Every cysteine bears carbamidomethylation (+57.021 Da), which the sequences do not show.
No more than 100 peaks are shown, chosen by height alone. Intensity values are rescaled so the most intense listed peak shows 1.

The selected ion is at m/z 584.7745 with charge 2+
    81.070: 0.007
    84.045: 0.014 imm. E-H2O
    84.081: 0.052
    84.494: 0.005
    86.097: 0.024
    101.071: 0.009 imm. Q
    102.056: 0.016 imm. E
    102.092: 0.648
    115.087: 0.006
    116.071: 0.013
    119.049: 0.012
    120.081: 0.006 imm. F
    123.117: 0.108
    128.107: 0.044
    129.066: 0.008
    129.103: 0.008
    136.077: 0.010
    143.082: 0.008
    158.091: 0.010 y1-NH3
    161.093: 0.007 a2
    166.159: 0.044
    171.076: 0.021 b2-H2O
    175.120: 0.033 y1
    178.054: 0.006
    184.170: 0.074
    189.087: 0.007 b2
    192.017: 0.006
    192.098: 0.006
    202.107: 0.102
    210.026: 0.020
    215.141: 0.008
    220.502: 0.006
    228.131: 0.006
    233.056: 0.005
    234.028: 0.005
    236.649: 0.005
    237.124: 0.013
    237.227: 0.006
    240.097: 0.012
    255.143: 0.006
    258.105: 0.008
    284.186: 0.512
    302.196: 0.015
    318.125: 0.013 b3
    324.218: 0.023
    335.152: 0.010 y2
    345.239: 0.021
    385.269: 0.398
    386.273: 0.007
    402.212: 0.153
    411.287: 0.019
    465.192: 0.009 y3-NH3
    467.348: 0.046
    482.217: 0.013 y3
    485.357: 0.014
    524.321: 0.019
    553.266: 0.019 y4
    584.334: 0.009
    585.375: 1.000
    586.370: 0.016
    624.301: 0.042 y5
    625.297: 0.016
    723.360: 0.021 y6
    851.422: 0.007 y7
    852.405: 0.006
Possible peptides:
- STEQVAAFCR: probable, 90%
Modifications: only the fixed ones
Formula: C48H77N15O17S
Calculated mass: 1167.5343 Da
Mass error: +0.2 ppm
Share of listed intensity explained: 7%
Cleavages seen: 8 of 9
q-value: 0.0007
Taxon: Mus musculus

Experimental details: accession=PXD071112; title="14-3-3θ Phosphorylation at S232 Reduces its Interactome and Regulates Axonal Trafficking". Organism(s): Mus musculus. Conditions of this sample: material: cerebral cortex; genotype: Cre control; sex: female; time: 3 months of age; extract: anti-14-3-3θ immunoprecipitation. Digestion: trypsin. MS2 spectra: HCD, acquired on LTQ Orbitrap Velos.